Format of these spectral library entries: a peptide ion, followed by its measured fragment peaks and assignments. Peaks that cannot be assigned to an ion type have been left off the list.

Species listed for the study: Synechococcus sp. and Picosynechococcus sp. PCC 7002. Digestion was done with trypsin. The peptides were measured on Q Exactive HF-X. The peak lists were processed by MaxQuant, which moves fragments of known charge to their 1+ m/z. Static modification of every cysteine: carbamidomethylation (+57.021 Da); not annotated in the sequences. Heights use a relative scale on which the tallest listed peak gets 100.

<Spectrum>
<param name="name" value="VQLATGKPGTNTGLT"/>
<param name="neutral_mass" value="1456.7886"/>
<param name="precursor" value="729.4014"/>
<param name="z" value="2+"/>
<mass>200.139 211.107 214.154 228.134 233.149 242.150 313.185 341.218 384.262 412.254 471.219 495.294 760.379 888.481 927.481 945.494 1046.535 1099.556 1117.578 1168.641 1212.636 1213.656 1230.672</mass>
<RelativeIntensity>3 25 4 100 3 3 4 23 3 5 2 3 39 3 8 11 21 3 21 3 5 4 24</RelativeIntensity>
<ion>"a2" "b2-NH3" "int QL-CO" "b2" "y2" "int QL" "int QLA" "b3" "a4" "b4" "int PGTNT" "b5-H2O" "y8" "y9" "y10-H2O" "y10" "y11" "y12-H2O" "y12" "b12" "y13-H2O" "y13-NH3" "y13"</ion>
</Spectrum>
Match probability: 99%